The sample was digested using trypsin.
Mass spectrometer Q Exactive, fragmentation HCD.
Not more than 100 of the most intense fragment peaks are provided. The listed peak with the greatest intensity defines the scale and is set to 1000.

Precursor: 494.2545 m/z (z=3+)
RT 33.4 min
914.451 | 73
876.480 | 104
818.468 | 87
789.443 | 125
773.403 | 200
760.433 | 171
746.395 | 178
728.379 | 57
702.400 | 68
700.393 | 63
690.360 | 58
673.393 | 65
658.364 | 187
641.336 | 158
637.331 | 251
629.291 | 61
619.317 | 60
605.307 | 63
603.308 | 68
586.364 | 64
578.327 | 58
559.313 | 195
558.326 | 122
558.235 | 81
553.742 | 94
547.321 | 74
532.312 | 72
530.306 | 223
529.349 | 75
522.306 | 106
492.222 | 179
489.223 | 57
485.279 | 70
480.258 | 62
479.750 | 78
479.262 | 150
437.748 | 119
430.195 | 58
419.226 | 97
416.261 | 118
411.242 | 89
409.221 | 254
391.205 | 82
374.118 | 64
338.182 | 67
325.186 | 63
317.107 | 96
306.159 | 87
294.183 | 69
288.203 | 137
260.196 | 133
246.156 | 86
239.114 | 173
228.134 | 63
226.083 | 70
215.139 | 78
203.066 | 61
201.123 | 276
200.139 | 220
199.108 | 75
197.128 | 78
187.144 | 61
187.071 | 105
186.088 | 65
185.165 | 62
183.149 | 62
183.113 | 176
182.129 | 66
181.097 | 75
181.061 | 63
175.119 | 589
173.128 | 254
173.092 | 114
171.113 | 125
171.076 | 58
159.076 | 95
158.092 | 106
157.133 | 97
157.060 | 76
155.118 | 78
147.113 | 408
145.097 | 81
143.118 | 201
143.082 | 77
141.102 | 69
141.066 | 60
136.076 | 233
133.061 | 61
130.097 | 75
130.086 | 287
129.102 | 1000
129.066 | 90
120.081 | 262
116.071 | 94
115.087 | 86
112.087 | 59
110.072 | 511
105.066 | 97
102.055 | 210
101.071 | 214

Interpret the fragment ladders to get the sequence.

Precursor neutral mass is 1479.742 Da (m/z 494.2545, charge state 3+).

In the y series, reading runs from the C-terminus and begins at water plus a proton (19.018):
y1 175.119: +156.101 = R
y2 288.203: +113.084 = L/I
y3 416.261: +128.058 = Q
y4 530.306: +114.045 = N
y5 658.364: +128.058 = Q
y6 773.403: +115.039 = D
Remainder from the last y ion to MH+: 707.35 = a gap, left open

Starting from a proton (1.007), the b series reads from the N-terminus:
b2 239.114: +238.107 = a gap consistent with H + T
b3 338.182: +99.068 = V
b4 409.221: +71.039 = A
b5 522.306: +113.085 = L/I
b6 637.331: +115.025 = D

Given the precursor mass, the b ion at 637.331 and the y ion at 773.403 break bonds that are 71.02 apart: A

What the steps support is <gap 238.107>VALDADQNQLR; they leave the rest open. Leu and Ile weigh the same, so both are written L.

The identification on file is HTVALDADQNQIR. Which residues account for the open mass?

The gap of 238.107 is HT, calculated 238.107.
Whole peptide: calculated 1479.743 Da, measured 1479.742.

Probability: 99%
Interpreted peaks: 101.07 imm Q, 110.07 imm H, 112.09 imm R-NH3, 158.09 y1-NH3, 175.12 y1, 239.11 b2, 288.20 y2, 338.18 b3, 391.21 b4-H2O, 409.22 b4, 416.26 y3, 522.31 b5, 530.31 y4, 619.32 b6-H2O, 637.33 b6, 641.34 y5-NH3, 658.36 y5, 690.36 b7-H2O, 773.40 y6